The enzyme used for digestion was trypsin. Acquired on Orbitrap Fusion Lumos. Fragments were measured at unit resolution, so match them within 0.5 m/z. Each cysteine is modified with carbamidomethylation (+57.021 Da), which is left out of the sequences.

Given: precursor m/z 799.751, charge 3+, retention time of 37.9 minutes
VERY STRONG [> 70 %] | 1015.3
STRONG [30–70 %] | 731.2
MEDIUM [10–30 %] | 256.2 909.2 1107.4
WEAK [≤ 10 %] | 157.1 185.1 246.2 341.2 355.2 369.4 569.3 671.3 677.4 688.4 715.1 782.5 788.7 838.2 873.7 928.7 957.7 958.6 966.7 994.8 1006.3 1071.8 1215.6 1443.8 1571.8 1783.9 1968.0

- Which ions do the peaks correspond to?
  246.2 y2 | 688.4 y7 | 731.2 y13^2+ | 788.7 y14^2+ | 838.2 y15^2+ | 873.7 y16^2+ | 909.2 y17^2+ | 966.7 y18^2+ | 1015.3 y19^2+ | 677.4 y19^3+ | 1071.8 y20^2+ | 1107.4 y21^2+ | 185.1 b2 | 256.2 b3

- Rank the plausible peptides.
  AIALPDAAVDPFRLCVANAADAR
ID confidence: 0.99

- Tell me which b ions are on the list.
  b2 and b3.

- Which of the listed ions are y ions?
  y2, y7, y13, y14, y15, y16, y17, y18, y19, y20 and y21.